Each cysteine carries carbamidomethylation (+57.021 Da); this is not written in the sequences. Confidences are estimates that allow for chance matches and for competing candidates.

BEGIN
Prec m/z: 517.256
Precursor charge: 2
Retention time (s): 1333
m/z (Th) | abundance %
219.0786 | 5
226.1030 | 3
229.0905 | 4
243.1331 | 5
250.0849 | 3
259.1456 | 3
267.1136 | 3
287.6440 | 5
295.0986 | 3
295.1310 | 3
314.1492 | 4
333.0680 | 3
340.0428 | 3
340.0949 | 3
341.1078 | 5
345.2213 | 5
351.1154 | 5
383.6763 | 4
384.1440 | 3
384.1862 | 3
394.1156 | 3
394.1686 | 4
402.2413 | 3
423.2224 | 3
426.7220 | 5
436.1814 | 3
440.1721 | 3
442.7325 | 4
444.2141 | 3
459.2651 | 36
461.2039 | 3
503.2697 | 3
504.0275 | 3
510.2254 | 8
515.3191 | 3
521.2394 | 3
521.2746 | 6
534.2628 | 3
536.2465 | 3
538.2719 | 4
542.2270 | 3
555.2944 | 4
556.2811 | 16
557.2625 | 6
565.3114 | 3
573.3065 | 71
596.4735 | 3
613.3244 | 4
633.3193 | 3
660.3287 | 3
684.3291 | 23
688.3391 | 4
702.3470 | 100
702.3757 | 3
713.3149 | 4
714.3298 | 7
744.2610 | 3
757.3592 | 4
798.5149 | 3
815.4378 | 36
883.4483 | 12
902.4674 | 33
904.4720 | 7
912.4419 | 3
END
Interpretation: MSLENGGVAR 0.99
Elemental formula: C41H72N14O15S
Matched intensity: 65%
Bond coverage: 7 of 9
Residues the ladder does not order: V8-R10
Matched peaks:
mz,ion
702.35,y7
573.31,y6
459.27,y5
815.44,y8
902.47,y9
684.33,y7-H2O
556.28,y6-NH3
219.08,b2
243.13,internal LE
345.22,y3
229.09,internal NGG
314.15,b3-H2O
442.73,y9-H2O 2+
402.24,y4
461.20,b4

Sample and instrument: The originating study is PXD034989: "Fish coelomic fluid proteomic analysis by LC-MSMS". Protease for the digest: trypsin. Run on timsTOF Pro.